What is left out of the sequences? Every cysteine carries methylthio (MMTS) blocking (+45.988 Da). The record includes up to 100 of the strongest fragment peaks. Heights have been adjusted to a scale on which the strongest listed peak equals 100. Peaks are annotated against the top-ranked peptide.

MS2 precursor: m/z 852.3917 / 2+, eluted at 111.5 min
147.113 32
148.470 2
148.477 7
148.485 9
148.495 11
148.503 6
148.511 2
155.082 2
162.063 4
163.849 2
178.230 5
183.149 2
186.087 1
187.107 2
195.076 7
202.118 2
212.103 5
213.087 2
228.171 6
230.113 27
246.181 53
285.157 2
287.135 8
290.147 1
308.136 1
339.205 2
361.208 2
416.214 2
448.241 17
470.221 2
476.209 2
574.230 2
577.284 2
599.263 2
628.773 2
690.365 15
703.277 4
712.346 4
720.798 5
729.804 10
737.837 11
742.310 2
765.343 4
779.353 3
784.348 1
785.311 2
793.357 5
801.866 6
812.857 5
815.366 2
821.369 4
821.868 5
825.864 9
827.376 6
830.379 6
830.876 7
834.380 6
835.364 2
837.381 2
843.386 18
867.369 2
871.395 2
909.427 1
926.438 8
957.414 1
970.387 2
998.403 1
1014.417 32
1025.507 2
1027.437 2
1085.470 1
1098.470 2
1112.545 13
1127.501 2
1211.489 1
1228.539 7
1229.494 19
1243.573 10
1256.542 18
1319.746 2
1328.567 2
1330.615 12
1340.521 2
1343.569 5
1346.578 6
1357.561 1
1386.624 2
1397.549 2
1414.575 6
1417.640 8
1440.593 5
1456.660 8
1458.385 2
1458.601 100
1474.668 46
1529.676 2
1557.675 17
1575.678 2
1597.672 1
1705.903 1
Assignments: {"147.113": "y1", "186.087": "int(QG)", "187.107": "int(SV)", "202.118": "a2", "212.103": "b2-H2O", "213.087": "b2-NH3", "228.171": "y2-H2O", "230.113": "b2", "246.181": "y2", "287.135": "b3", "361.208": "y3", "448.241": "y4", "574.230": "b6-H2O", "577.284": "y5", "690.365": "y6", "737.837": "y14 2+", "793.357": "y15-NH3 2+", "801.866": "y15 2+", "827.376": "y7", "843.386": "precursor-H2O 2+", "926.438": "y8", "1014.417": "b10", "1025.507": "y9", "1112.545": "y10", "1127.501": "b11", "1243.573": "y11", "1256.542": "b12", "1330.615": "y12", "1343.569": "b13", "1417.640": "y13", "1440.593": "b14-H2O", "1456.660": "y14-H2O", "1458.601": "b14", "1474.668": "y14", "1529.676": "a15", "1557.675": "b15"}
Sequence: TQGSSMSVVDLESDVK with a sodium ion in place of a proton (+21.982 Da); the site is not settled
Match confidence: fairly confident, 90%
Species: Mus musculus; Observed mass: 1702.769 Da

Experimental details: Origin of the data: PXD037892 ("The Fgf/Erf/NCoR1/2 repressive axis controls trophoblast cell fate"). The sample was sourced from Mus musculus. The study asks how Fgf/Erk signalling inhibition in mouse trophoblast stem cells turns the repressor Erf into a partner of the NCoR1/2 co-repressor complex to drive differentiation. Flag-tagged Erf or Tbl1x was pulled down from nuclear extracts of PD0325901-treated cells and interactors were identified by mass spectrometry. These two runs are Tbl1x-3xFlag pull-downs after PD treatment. Sample details: strain: TSGFP trophoblast stem cell line; material: trophoblast stem cells; genotype: Tbl1x-3xFlag overexpression; treatment: PD0325901; dose: 3 µM; extract: anti-FLAG co-immunoprecipitation of nuclear extract, on-bead digest; method: Orbitrap Fusion Lumos. Peptides were produced with trypsin as the protease. Fragmentation technique: HCD.